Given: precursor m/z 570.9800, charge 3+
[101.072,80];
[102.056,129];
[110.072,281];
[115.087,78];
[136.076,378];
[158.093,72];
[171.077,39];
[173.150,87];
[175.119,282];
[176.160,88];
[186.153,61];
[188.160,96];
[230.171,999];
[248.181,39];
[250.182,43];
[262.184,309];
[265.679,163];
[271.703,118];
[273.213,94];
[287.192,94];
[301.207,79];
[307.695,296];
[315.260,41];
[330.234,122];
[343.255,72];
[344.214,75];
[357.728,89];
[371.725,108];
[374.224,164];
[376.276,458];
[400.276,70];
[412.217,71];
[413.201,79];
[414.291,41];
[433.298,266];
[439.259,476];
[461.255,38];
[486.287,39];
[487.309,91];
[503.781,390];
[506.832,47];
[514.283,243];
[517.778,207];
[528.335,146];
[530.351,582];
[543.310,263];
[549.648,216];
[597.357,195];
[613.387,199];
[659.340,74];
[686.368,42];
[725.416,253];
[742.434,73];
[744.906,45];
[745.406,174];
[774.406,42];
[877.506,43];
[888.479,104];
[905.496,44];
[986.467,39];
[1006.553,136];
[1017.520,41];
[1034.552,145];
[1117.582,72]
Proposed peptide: [TMT6plex]-IRDQYEM[Oxidation]PGK[TMT6plex] [confident]
Modified residues: a TMT 6/10/11-plex tag on the N-terminus, oxidation on M7 and a TMT 6/10/11-plex tag on K10
Intensity explained: 53%
Bond coverage: 8 of 9
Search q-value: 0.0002
Source protein: Titin (Ttn, A2ASS6)
Taxon: Mus musculus
Fragment assignments:
- cleaved tag, 230.171
- y3, 530.351
- y1, 376.276
- Y immonium, 136.076
- b3(2+), 307.695
- y2, 433.298
- b4-NH3, 725.416
- precursor-CH4SO(3+), 549.648
- b6(2+), 517.778
- y4-CH4SO, 613.387
- b3-NH3, 597.357
- y3(2+), 265.679
- b6, 1034.552
- a6, 1006.553
- E immonium, 102.056
- b4(2+), 371.725
- b5-NH3, 888.479
- Q immonium, 101.072
- y5-CH4SO, 742.434
- b7-CH4SO, 1117.582
- b1, 343.255
- y6-CH4SO, 905.496
- b2(2+), 250.182
- b6-NH3, 1017.520
- a1, 315.260

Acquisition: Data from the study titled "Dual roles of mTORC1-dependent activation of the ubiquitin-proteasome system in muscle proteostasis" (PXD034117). Sample organism: Mus musculus. Recorded for this sample: material: skeletal muscle. Proteins were digested with trypsin. Instrument: Q Exactive HF.